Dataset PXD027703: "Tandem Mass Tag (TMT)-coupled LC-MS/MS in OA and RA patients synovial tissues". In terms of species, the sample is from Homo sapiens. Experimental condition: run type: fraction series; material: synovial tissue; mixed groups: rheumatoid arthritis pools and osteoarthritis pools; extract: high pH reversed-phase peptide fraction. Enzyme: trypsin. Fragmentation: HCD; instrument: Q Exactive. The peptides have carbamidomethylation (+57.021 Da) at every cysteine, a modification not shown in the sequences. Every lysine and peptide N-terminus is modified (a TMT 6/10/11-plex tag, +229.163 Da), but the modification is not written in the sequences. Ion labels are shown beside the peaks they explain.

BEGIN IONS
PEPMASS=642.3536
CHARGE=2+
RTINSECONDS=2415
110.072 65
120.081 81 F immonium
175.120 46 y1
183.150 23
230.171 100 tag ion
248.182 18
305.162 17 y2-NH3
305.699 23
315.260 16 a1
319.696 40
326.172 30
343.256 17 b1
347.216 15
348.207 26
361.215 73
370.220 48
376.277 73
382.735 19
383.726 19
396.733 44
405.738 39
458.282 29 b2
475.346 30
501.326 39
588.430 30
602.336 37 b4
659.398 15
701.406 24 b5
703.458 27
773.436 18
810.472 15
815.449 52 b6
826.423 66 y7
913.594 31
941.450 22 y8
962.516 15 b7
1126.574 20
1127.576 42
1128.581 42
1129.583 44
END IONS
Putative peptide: LDGSVNFFR, 0.99
Modified residues: only the fixed ones | Chemical formula: C56[13C]4H91N14[15N]O16 | Calculated monoisotopic mass: 1282.6873 Da | Precursor mass error: +4.2 ppm | Explained intensity: 37% | Cleavages seen: 7 of 8 | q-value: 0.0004 | From protein: Angiopoietin-related protein 2 (ANGPTL2, Q9UKU9) | Observed mass: 1282.693 Da | Residues whose order the peaks leave open: G3-S4